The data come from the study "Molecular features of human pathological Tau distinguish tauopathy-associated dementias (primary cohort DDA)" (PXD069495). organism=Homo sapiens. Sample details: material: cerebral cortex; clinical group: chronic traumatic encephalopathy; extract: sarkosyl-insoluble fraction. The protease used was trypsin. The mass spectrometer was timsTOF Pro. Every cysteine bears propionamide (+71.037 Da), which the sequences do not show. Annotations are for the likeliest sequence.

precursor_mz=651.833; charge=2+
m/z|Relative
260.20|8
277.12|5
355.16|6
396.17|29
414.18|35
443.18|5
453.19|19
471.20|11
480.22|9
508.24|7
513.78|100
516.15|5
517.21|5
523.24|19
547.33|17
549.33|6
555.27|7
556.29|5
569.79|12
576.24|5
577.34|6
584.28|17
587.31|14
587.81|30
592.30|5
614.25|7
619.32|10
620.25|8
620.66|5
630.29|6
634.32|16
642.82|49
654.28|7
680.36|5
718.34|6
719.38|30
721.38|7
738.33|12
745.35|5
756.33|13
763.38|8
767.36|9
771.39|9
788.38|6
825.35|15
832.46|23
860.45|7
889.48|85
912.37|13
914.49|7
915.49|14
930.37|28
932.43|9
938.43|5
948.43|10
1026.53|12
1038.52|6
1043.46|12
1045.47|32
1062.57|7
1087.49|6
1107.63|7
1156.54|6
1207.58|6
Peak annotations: 260.20 is y_2, 547.33 is y_4, 719.38 is y_6, 832.46 is y_7, 889.48 is y_8, 1026.53 is y_9, 513.78 is y_9(2+), 587.31 is y_10(2+), 277.12 is b_2, 414.18 is b_3, 471.20 is b_4, 584.28 is b_5, 756.33 is b_7, 930.37 is b_8, 1043.46 is b_9, 1156.54 is b_10, 396.17 is b_3-18, 453.19 is b_4-18, 738.33 is b_7-18, 912.37 is b_8-18, 556.29 is a_5, 642.82 is p-18(2+)
Possible identities:
- EFHGLGDCIIK (99%)
Mods: only the fixed ones
Calculated monoisotopic mass: 1301.6438 Da
Matched intensity: 60%
Cleavages seen: 9 of 10
Species: Homo sapiens
Precursor neutral mass: 1301.651 Da
Order not fixed by the main ion series: G6-D7